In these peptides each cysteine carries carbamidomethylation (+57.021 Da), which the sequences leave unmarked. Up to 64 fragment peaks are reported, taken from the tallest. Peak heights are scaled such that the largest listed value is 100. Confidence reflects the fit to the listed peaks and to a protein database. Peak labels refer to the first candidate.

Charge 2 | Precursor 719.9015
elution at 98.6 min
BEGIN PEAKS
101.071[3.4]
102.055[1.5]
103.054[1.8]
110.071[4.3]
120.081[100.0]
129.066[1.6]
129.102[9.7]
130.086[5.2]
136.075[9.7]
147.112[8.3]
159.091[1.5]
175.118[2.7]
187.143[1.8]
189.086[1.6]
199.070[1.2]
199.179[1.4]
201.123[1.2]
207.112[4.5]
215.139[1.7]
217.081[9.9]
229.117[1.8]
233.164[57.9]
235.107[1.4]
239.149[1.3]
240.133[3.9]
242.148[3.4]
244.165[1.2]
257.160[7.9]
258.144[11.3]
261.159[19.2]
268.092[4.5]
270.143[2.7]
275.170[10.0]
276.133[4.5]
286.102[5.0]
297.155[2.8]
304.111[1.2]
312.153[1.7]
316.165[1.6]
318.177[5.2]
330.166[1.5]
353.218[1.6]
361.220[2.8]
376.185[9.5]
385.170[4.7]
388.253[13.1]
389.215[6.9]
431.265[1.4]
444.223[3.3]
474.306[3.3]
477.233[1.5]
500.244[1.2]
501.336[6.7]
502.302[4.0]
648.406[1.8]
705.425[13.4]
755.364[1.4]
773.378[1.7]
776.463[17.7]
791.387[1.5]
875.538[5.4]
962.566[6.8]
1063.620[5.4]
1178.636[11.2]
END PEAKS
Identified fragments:
y1	147.112
y2	275.170
y3	388.253
y4	501.336
y5	648.406
y6	705.425
y6++	353.218
y7	776.463
y8	875.538
y9	962.566
y10	1063.620
y11	1178.636
b2	261.159
b3	376.185
b4	477.233
b8	791.387
y1-H2O	129.102
y1-NH3	130.086
y2-H2O	257.160
y2-NH3	258.144
b8-H2O	773.378
a2	233.164
AG internal	129.066
TS internal	189.086
DT-H2O internal	199.070
LD-CO internal	201.123
DT internal	217.081
LD internal	229.117
LQ internal	242.148
AGF internal	276.133
DTS-H2O internal	286.102
DTS internal	304.111
LDT-H2O internal	312.153
GFL internal	318.177
LDT internal	330.166
AGFL internal	389.215
GFLL internal	431.265
FLLQ internal	502.302
immonium Q	101.071
immonium F	120.081
First choice: FLDTSVAGFLLQK
Conf.: confident, 99%
Molecular formula: C68H107N15O19 | Precursor error: +1.2 ppm | Intensity explained: 85% | Cleavages seen: 11 of 12 | Taxon: Phaeocystis antarctica | Measured neutral mass: 1437.788 Da

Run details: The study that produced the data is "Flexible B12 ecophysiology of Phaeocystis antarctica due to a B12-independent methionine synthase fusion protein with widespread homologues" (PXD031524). Sample origin: Phaeocystis antarctica. The protease used was trypsin. These spectra were measured on Q Exactive.